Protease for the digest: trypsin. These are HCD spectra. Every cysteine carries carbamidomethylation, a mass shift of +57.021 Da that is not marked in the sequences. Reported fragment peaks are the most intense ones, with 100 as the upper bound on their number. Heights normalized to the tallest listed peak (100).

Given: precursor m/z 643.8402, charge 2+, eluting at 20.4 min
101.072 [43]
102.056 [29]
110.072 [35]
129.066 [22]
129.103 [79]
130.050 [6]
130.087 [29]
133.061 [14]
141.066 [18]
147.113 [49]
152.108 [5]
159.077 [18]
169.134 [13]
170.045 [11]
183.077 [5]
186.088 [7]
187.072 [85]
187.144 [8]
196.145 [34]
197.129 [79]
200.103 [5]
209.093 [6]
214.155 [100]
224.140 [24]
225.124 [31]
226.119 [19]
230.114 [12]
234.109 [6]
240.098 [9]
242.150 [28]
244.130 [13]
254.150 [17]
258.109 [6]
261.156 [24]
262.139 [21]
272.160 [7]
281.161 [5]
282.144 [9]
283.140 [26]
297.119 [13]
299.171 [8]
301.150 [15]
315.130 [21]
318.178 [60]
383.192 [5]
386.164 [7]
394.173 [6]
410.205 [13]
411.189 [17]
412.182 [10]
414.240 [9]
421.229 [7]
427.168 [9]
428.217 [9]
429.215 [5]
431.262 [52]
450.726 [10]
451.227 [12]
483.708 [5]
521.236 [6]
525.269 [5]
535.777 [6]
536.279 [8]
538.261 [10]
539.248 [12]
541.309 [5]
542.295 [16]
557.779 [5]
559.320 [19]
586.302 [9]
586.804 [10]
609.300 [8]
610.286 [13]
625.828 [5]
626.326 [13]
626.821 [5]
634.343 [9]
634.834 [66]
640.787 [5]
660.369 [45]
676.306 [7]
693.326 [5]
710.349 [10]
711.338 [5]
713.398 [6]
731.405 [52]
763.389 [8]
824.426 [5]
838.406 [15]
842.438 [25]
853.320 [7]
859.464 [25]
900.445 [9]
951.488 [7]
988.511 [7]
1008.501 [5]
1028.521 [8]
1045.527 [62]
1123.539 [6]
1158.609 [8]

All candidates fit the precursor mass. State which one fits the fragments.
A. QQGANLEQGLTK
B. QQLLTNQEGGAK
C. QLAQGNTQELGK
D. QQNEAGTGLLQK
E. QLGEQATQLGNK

Candidate E: QLGEQATQLGNK. Ion matches (b and y): 2 for A, 2 for B, 4 for C, 2 for D and 14 for E.

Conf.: firm
Peak annotations: a2 214.155 | int(GE) 187.072 | y1-H2O 129.103 | precursor-H2O²⁺ 634.834 | y10 1045.527 | y3 318.178 | y7 731.405 | y4 431.262 | y1 147.113 | y6 660.369 | a1 101.072 | b2-NH3 225.124 | y1-NH3 130.087 | immonium E 102.056 | b2 242.150 | y8-NH3 842.438 | y8 859.464 | b2-H2O 224.140 | y2 261.156 | int(GEQ) 315.130 | y5 559.320 | int(GE-CO) 159.077 | b4-NH3 411.189 | y5-NH3 542.295 | y3-NH3 301.150 | b8-H2O 838.406 | b6-NH3 610.286 | y2-NH3 244.130 | int(GEQ-H2O) 297.119 | b4-H2O 410.205 | b5-NH3 539.248 | int(TQ) 230.114 | b5-H2O 538.261 | b7-H2O 710.349 | b3-NH3 282.144 | b4 428.217 | int(EQ-H2O) 240.098 | y4-NH3 414.240 | b6-H2O 609.300 | b3 299.171 | y11 1158.609 | y8-H2O²⁺ 421.229 | y9 988.511 | b9-H2O 951.488 | y7-H2O 713.398 | int(EQ) 258.109 | b11-NH3 1123.539 | b7-NH3 711.338 | int(QA) 200.103 | b3-H2O 281.161